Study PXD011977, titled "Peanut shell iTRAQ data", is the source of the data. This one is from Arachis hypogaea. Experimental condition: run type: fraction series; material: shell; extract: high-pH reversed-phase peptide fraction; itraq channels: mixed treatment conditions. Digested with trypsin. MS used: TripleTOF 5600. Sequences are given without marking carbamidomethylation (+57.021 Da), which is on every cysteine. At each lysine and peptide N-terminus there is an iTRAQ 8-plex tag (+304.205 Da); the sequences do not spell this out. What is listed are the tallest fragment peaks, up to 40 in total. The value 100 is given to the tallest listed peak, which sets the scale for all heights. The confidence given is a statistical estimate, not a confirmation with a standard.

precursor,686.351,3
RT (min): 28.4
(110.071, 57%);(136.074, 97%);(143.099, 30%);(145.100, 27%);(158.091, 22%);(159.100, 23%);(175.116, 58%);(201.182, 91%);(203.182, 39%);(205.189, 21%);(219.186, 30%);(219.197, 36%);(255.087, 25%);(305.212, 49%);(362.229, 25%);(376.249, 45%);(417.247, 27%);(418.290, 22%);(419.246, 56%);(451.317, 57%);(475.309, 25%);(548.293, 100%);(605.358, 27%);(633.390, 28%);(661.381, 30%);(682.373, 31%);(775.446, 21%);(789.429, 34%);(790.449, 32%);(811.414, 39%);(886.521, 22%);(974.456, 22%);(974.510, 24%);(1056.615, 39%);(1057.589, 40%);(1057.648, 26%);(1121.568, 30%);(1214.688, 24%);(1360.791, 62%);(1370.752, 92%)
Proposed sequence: NELQFFYEEQLHR
Confidence in the match: 99%
Elemental formula: C87[13C]7H137N24[15N]O27; Monoisotopic mass: 2056.0321 Da; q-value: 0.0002; Measured neutral mass: 2056.031 Da
Identified fragments: 110.071 [imm. H], 136.074 [imm. Y], 158.091 [y1-NH3], 175.116 [y1], 305.212 [intact tag], 419.246 [b1], 548.293 [b2], 633.390 [a3], 661.381 [b3], 682.373 [y5], 789.429 [b4], 811.414 [y6], 974.456 [y7]